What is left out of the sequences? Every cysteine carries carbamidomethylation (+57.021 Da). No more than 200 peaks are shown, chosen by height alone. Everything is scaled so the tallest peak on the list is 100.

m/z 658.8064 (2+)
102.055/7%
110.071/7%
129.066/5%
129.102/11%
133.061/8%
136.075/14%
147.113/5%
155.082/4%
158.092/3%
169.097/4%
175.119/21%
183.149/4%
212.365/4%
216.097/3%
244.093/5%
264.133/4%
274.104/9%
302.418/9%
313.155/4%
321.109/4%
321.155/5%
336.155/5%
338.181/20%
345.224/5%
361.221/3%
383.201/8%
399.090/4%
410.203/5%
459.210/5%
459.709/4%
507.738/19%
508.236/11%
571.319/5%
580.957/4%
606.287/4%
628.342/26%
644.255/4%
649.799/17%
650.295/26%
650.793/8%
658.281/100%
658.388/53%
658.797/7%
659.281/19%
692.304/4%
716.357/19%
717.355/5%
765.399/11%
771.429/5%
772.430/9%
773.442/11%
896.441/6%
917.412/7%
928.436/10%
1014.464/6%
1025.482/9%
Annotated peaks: precursor-NH3^2+ (650.295), y6 (628.342), y1 (175.119), precursor-H2O^2+ (649.799), Y immonium (136.075), y7 (765.399), y9 (1025.482), y7^2+ (383.201), precursor-NH3^2+ 13C (650.793), E immonium (102.055), H immonium (110.071), y8 (896.441), y5 (571.319), y3 (345.224), a2 (264.133), internal GP (155.082), y1-NH3 (158.092)
Candidates, best first:
  QYEMHGPEGLR	confident
PTMs: none
Elemental formula: C56H85N17O18S
Theoretical neutral mass: 1315.5979 Da
Mass error: +0.2 ppm
Matched intensity: 30%
Bonds covered: 7 of 10
Organism: Homo sapiens
Measured neutral mass: 1315.598 Da
Peptide ends: one end was not made by the enzyme
Residues whose order the peaks leave open: Q1-Y2, P7-E8, G9-L10

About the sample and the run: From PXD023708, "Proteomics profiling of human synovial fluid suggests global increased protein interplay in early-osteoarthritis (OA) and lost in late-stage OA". Species sampled: Homo sapiens. Conditions of this sample: material: synovial fluid; clinical group: knee osteoarthritis. The sample was digested using trypsin. How were the spectra acquired? On Q Exactive HF-X, using HCD.